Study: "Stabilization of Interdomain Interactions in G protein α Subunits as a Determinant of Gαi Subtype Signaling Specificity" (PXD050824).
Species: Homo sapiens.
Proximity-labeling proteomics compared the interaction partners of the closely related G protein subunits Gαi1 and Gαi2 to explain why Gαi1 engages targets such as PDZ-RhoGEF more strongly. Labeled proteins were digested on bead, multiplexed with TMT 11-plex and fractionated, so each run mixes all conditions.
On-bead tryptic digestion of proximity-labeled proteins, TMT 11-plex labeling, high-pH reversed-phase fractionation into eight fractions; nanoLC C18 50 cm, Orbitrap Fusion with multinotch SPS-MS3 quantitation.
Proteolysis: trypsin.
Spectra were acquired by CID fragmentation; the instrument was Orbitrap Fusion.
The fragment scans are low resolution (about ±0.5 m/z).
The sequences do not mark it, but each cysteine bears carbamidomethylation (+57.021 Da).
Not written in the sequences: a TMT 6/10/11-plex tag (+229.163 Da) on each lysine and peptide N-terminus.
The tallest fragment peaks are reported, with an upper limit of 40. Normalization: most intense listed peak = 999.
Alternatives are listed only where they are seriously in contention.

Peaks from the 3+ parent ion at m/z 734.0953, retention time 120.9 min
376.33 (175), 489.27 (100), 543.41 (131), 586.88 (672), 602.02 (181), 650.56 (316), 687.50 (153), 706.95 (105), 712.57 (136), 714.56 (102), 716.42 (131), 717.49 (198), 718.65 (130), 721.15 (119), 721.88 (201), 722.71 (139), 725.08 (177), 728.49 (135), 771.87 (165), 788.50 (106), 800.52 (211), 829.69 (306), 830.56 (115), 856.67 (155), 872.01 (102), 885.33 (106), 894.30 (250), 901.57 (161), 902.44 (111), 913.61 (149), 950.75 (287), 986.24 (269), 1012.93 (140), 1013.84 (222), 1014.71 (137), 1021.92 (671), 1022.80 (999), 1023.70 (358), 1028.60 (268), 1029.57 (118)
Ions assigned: 376.33 -> y1; 489.27 -> y2; 543.41 -> b3; 586.88 -> y8++; 650.56 -> b10++; 687.50 -> b5; 706.95 -> b11++; 717.49 -> y4; 788.50 -> y5; 800.52 -> b6; 829.69 -> y13++; 856.67 -> b14++; 894.30 -> y14++; 901.57 -> y6; 902.44 -> y6 isotope; 913.61 -> b7; 950.75 -> y15++; 1028.60 -> b8; 1029.57 -> b8 isotope
Interpretation: AIESGILDRDLANNLK [very high, 99%]
Theoretical neutral mass: 2199.2629 Da
Error: +0.5 ppm
Bonds covered: 12 of 15
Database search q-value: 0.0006
Residues the ladder does not order: S4-G5, R9-D10